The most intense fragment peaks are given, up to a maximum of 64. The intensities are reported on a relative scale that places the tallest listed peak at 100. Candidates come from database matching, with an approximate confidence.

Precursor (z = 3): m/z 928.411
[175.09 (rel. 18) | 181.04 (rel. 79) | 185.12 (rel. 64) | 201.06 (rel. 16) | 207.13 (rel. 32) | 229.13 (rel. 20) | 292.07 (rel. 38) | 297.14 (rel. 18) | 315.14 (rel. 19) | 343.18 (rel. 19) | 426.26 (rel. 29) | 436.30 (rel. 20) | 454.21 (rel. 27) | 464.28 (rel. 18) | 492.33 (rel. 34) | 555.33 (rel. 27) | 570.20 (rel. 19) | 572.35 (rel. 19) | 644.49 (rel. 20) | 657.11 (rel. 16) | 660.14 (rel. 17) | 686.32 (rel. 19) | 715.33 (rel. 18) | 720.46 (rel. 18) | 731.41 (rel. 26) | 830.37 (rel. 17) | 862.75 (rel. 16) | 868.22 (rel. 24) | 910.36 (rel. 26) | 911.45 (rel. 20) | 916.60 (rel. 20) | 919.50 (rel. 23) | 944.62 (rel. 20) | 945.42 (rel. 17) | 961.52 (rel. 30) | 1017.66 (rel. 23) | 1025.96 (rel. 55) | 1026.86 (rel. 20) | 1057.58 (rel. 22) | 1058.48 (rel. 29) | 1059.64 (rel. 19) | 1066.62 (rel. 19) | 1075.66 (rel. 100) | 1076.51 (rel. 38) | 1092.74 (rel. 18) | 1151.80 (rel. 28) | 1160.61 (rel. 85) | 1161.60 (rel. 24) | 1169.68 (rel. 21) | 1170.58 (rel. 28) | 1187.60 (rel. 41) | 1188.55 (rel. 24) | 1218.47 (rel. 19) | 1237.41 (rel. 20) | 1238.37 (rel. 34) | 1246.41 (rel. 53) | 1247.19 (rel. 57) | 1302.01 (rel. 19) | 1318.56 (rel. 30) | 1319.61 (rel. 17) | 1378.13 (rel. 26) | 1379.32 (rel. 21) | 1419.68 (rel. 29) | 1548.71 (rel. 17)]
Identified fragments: 185.12 is y1, 436.30 is y3, 572.35 is y4, 830.37 is y6, 944.62 is y7, 1058.48 is y8, 1187.60 is y9, 1318.56 is y10, 1419.68 is y11, 1548.71 is y12, 961.52 is y15++, 1025.96 is y16++, 1075.66 is y17++, 1160.61 is y19++, 1246.41 is y21++, 292.07 is b2, 175.09 is b3++, 464.28 is b4, 555.33 is y4-NH3, 1170.58 is y9-NH3, 1066.62 is y17-H2O++, 715.33 is b7-H2O, 1218.47 is y20++ or b11-NH3, 1059.64 is y8 isotope, 1188.55 is y9 isotope, 1319.61 is y10 isotope
Rank 1: YQGDGIVEDEEETMENNEEK[+8.0142]K[+8.0142]DR[+10.0083] - 0.99
PTMs: a heavy SILAC label on K20, a heavy SILAC label on K21 and a heavy SILAC label on R23
Calculated monoisotopic mass: 2782.2086 Da
Intensity explained: 48%
Bonds covered: 16 of 22
Protein match: Bcl-2-associated transcription factor 1 (BCLAF1, Q9NYF8)
Measured neutral mass: 2782.211 Da

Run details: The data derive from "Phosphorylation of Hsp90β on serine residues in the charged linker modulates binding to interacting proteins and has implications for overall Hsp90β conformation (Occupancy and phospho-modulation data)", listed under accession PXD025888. The analysed material came from Homo sapiens. Analysis was carried out on Orbitrap Fusion. Expect fragment mass errors of up to 0.5 m/z.